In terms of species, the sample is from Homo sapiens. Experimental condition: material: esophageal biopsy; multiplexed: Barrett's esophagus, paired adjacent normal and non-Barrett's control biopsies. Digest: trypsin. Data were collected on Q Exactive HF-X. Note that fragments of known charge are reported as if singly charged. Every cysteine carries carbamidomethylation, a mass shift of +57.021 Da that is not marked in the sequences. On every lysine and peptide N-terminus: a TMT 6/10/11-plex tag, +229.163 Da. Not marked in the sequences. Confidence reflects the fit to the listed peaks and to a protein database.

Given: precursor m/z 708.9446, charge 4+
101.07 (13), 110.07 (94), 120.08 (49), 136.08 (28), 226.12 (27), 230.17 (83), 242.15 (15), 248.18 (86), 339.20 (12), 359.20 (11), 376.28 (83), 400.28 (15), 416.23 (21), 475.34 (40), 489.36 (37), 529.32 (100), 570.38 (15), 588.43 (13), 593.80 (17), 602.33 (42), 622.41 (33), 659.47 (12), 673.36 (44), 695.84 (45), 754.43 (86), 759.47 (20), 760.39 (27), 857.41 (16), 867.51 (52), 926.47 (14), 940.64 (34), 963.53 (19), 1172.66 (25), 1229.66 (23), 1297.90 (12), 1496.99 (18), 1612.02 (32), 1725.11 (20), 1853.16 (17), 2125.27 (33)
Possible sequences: {"DAIPQLIQLDQAKPLAAVLK": 0.99}
PTMs: only the fixed ones
Elemental formula: C122[13C]12H229N28[15N]3O34
Calculated monoisotopic mass: 2831.7457 Da
Error: +1.3 ppm
Share of listed intensity explained: 48%
Backbone bonds with an ion: 14 of 19
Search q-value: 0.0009
Protein match: Engulfment and cell motility protein 3 (ELMO3, Q96BJ8)
Protein's organism: Homo sapiens
Neutral mass: 2831.749 Da
Residues whose order the peaks leave open: D1-A2, P4-Q5, Q11-A12, P14-A16
What each peak is: 101.07 [immonium Q], 230.17 [whole tag], 242.15 [internal AAV], 339.20 [internal IPQ], 376.28 [y1], 416.23 [b2], 489.36 [y2], 529.32 [b3], 588.43 [y3], 659.47 [y4], 754.43 [b5], 867.51 [b6], 940.64 [y7], 1297.90 [y8], 1496.99 [y10], 1612.02 [y11], 1725.11 [y12], 1853.16 [y13]